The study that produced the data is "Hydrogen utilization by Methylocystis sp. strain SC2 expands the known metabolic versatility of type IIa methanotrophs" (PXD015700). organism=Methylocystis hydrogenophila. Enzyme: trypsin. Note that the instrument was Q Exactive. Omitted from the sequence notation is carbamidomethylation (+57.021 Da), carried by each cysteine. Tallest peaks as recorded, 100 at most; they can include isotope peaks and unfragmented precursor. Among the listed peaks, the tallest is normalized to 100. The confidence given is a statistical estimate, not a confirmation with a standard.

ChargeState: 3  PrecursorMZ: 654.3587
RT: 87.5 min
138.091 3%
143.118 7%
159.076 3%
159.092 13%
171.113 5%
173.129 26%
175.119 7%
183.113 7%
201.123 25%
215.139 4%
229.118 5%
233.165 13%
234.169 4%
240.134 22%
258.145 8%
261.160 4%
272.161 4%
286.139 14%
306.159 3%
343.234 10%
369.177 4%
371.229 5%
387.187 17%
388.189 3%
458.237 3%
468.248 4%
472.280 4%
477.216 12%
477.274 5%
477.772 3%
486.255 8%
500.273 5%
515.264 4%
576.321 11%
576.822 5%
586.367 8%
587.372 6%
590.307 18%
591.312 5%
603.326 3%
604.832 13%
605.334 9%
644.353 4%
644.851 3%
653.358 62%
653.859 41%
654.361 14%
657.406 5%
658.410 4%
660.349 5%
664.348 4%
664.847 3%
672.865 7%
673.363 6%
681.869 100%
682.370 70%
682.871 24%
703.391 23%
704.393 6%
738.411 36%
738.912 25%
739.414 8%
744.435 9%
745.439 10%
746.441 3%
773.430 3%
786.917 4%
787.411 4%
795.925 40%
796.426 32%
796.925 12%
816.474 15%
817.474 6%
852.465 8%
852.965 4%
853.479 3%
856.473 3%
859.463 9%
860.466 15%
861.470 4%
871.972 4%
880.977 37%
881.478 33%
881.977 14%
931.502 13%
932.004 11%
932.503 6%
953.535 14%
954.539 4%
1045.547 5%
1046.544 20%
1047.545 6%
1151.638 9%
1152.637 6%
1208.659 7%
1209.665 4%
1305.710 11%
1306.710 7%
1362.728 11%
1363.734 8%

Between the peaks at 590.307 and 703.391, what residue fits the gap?
The distance between the peaks is 113.084, which fits the residue mass of leucine or isoleucine (L/I), 113.084.

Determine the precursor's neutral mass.
1960.054 Da; that is (m/z − 1.00728) times 3.

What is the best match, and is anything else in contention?
VTGLDIGPGPTHIILGNMR - 0.99

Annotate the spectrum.
175.12 (y1+), 306.16 (y2+), 590.31 (y5+), 703.39 (y6+), 816.47 (y7+), 953.54 (y8+), 477.27 (y8++), 1151.64 (y10+), 576.32 (y10++), 1208.66 (y11+), 604.83 (y11++), 1305.71 (y12+), 1362.73 (y13+), 681.87 (y13++), 738.41 (y14++), 795.93 (y15++), 852.47 (y16++), 880.98 (y17++), 931.50 (y18++), 201.12 (b2+), 258.15 (b3+), 371.23 (b4+), 486.26 (b5+), 644.35 (y12-H2O++), 672.87 (y13-H2O++), 786.92 (y15-H2O++), 871.97 (y17-H2O++), 183.11 (b2-H2O+), 240.13 (b3-H2O+), 468.25 (b5-H2O+), 173.13 (a2+), 343.23 (a4+), 654.36 (prec+++), 143.12 (GL-CO internal), 159.08 (TG internal), 171.11 (GL internal), 229.12 (LD internal), 272.16 (TGL internal), 286.14 (GLD internal), 387.19 (TGLD internal), 603.33 (PGPTHI internal), 388.19 (TGLD internal M+1), 477.77 (y8++ M+1), 576.82 (y10++ M+1), 591.31 (y5+ M+1), 605.33 (y11++ M+1), 644.85 (y12-H2O++ M+1), 673.36 (y13-H2O++ M+1), 682.37 (y13++ M+1), 682.87 (y13++ M+2), 704.39 (y6+ M+1), 738.91 (y14++ M+1), 739.41 (y14++ M+2), 796.43 (y15++ M+1), 796.93 (y15++ M+2), 817.47 (y7+ M+1), 852.97 (y16++ M+1), 881.48 (y17++ M+1), 881.98 (y17++ M+2), 932.00 (y18++ M+1), 932.50 (y18++ M+2), 954.54 (y8+ M+1), 1152.64 (y10+ M+1), 1209.67 (y11+ M+1), 1306.71 (y12+ M+1), 1363.73 (y13+ M+1)

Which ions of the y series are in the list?
y1, y2, y5, y6, y7, y8, y10, y11, y12, y13, y14, y15, y16, y17 and y18.

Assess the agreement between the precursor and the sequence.
With a calculated m/z of 654.3594, the error comes to -1.1 ppm.

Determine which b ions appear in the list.
b2, b3, b4 and b5.

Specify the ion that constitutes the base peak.
m/z 681.869: y13++, the last 13 residues (GPGPTHIILGNMR), charge 2+.